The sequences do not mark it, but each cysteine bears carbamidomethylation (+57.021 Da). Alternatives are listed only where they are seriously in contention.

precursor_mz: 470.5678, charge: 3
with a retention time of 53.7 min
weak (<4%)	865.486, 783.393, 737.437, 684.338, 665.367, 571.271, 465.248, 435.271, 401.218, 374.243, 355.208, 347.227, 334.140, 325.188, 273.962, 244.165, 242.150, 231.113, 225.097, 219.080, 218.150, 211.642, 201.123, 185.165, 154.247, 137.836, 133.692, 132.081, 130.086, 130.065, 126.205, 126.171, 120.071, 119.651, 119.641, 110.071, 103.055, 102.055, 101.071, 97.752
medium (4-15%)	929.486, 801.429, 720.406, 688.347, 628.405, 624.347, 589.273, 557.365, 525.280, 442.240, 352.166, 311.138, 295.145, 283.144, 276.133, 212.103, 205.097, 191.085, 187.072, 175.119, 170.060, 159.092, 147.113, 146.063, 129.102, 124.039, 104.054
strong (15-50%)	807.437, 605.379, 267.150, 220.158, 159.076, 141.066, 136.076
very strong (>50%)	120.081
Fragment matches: 147.113 y1 +K; 218.150 y2 +A; 355.208 y3 +H; 442.240 y4 +S; 589.273 y5 +M(+15.99); 295.145 y5^2; 688.347 y6 +V; 801.429 y7 +L; 401.218 y7^2; 929.486 y9 +GA; 465.248 y9^2; 187.072 b2 +GE; 334.140 b3 +F; 129.102 y1-H2O; 130.086 y1-NH3; 201.123 y2-NH3; 525.280 y5-CH4SO; 571.271 y5-H2O; 624.347 y6-CH4SO; 865.486 y9-CH4SO; 159.076 a2; 205.097 int(FG); 225.097 int(SH); 242.150 int(GAL); 276.133 int(FGA); 352.166 int(FFG); 102.055 immonium E; 104.054 immonium M; 110.071 immonium H; 120.081 immonium F
Suggested sequence: GEFFGALVM(+15.99)SHAK
Probability: 0.99
Modified residues: oxidation on M9
Precursor error: +0.5 ppm
Cleavages seen: 10 of 12
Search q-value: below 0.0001
From protein: Larval serum protein 1 beta chain (Lsp1beta, P11996)
Location: 92-104
Neutral mass: 1408.682 Da
Order not shown by the fragments: G1-E2, G5-A6
Probably co-isolated: MSDGLFLR, 2+, precursor 469.74. Ions: 175.119 y1; 219.080 b2; 435.271 y3; 605.379 y5; 720.406 y6; 807.437 y7

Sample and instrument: Material from Drosophila melanogaster was analysed. Experimental condition: material: flight muscle. The protein sample was treated with trypsin for digestion. Instrument: Q Exactive HF (fragmentation by HCD).